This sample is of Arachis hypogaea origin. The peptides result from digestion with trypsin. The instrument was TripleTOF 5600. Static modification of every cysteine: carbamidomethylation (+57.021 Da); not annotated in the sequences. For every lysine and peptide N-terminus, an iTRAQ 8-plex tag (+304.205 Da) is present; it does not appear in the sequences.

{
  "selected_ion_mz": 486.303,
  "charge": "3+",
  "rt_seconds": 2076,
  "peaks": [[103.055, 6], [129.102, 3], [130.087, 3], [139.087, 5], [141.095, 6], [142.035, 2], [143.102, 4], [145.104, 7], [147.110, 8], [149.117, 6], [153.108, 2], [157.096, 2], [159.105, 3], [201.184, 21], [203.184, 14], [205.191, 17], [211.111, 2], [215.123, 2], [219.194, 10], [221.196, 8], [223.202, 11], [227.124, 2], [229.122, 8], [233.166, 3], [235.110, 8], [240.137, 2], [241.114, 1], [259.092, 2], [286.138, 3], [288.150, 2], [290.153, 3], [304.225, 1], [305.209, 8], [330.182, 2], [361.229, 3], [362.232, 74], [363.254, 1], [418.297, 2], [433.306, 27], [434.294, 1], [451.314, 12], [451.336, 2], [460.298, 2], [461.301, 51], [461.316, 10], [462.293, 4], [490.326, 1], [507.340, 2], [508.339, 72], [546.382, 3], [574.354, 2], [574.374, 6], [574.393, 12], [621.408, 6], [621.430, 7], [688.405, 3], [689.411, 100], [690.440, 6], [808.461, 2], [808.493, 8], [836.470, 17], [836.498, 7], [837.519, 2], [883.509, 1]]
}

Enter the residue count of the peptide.
8 amino acid residues.

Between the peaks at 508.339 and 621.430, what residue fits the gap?
A residue mass of 113.084, that of leucine or isoleucine (L/I), matches the observed gap of 113.091.

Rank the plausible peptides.
GVLDFLGK (99%)

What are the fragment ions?
y1 at 451.314 | y2 at 508.339 | y3 at 621.430 | y5 at 883.509 | b1 at 362.232 | b2 at 461.301 | b3 at 574.393 | b4 at 689.411 | b5 at 836.470 | y1-NH3 at 434.294 | y2-H2O at 490.326 | a2 at 433.306 | a3 at 546.382 | cleaved tag at 305.209

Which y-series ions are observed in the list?
y1, y2, y3 and y5.